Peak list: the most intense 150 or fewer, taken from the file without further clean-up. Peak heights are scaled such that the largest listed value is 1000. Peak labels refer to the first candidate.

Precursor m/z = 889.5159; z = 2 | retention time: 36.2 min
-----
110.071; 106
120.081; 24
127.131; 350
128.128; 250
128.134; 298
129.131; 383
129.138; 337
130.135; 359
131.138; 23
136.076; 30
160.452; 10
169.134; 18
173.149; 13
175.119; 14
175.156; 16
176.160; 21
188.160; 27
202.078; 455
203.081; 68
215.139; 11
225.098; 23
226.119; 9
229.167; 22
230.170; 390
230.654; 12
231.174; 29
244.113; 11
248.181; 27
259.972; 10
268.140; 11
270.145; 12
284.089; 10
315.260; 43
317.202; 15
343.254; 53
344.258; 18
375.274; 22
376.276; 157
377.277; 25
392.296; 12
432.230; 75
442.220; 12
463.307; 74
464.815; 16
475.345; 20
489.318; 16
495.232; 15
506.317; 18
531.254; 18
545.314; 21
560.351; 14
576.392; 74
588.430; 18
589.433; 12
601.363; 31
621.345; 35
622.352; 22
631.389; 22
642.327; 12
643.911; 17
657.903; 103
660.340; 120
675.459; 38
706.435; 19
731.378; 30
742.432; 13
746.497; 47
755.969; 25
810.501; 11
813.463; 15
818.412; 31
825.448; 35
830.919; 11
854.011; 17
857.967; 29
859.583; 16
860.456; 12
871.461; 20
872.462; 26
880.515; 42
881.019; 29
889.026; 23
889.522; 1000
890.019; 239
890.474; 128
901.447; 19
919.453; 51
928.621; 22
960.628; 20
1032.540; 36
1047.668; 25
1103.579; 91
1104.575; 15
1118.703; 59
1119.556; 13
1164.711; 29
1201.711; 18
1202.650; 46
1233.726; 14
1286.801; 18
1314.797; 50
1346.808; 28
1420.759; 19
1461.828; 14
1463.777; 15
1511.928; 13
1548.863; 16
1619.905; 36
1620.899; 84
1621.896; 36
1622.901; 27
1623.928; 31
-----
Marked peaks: 376.276: y1, 463.307: y2, 576.392: y3, 675.459: y4, 746.497: y5, 859.583: y6, 960.628: y7, 1047.668: y8, 1118.703: y9, 1233.726: y10, 1346.808: y11, 1461.828: y12, 317.202: b1, 432.230: b2, 545.314: b3, 660.340: b4, 731.378: b5, 818.412: b6, 919.453: b7, 1032.540: b8, 1103.579: b9, 1202.650: b10, 642.327: b4-H2O, 901.447: b7-H2O, 880.515: parent-H2O++, 889.522: parent++, 230.170: cleaved tag, 127.131: reporter, 128.128: reporter, 128.134: reporter, 129.131: reporter, 129.138: reporter, 130.135: reporter, 131.138: reporter, 231.174: cleaved tag isotope, 377.277: y1 isotope, 881.019: parent-H2O++ isotope, 890.019: parent++ isotope, 1104.575: b9 isotope
Proposed sequence: [+229.1629]-SDLDASTLAVISK[+229.1629]
P(correct): 99%
Close rivals: none
Modified residues: a TMT 6/10/11-plex tag on the N-terminus and a TMT 6/10/11-plex tag on K13
Molecular formula: C72[13C]8H138N16[15N]2O26
Monoisotopic mass: 1777.0239 Da
Intensity explained: 68%
Bond coverage: 12 of 12
Protein: ATP synthase subunit alpha (atpA, A0A5R9PUY3)
Specificity: one end was not made by the enzyme
Residues the ladder does not order: none

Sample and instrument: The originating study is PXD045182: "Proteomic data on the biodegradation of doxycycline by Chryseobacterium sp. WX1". The sample comes from Chryseobacterium sp. P567. The sample: strain: WX1; material: cells; time: 24 h; medium: doxycycline degradation medium. The peptides come from proteins digested with trypsin. Tandem mass spectra were obtained on Orbitrap Exploris 480 by means of HCD fragmentation.